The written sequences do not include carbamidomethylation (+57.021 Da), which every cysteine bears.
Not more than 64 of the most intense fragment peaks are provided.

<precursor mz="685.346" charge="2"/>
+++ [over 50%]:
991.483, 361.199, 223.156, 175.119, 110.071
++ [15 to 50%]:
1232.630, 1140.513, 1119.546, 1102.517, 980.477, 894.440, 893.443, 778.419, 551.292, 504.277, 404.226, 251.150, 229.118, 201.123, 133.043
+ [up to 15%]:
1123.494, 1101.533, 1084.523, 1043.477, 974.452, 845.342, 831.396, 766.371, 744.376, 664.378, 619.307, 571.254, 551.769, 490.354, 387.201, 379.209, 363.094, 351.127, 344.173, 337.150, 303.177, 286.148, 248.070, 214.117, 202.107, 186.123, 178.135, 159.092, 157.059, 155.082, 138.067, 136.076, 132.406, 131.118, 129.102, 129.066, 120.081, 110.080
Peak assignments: y1 +R at 175.12, y4 +TLD at 504.28, y5 +D at 619.31, y6 +F at 766.37, y8 +GA at 894.44, y9 +P at 991.48, y10 +Q at 1119.55, y11 +I at 1232.63, b2 +HI at 251.15, b3 +Q at 379.21, y9-NH3 at 974.45, y10-H2O at 1101.53, y10-NH3 at 1102.52, y10-NH3^2 at 551.77, b3-H2O at 361.20, a2 at 223.16, int. GA at 129.07, int. PG at 155.08, immonium H at 110.07, immonium F at 120.08
Top hit: HIQPGAFDTLDR, probability 0.99
PTMs: none; Formula: C60H92N18O19; Theoretical neutral mass: 1368.6786 Da; Bond coverage: 8 of 11; Order taken from the database: G5-A6, T9-D11
Probably mixed in: VECSDNLFTQR, 2+, precursor 684.81. Ions: b2 at 229.12, y2 at 303.18, y3 at 404.23, y4 at 551.29, y5 at 664.38, y6 at 778.42, y7 at 893.44, y8 at 980.48, y9 at 1140.51

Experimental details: The sample comes from Homo sapiens. Recorded for this sample: material: urine; method: Orbitrap Exploris 480, FAIMS 3 compensation voltages, 180 min gradient. The proteins underwent trypsin digestion. Fragmentation by HCD.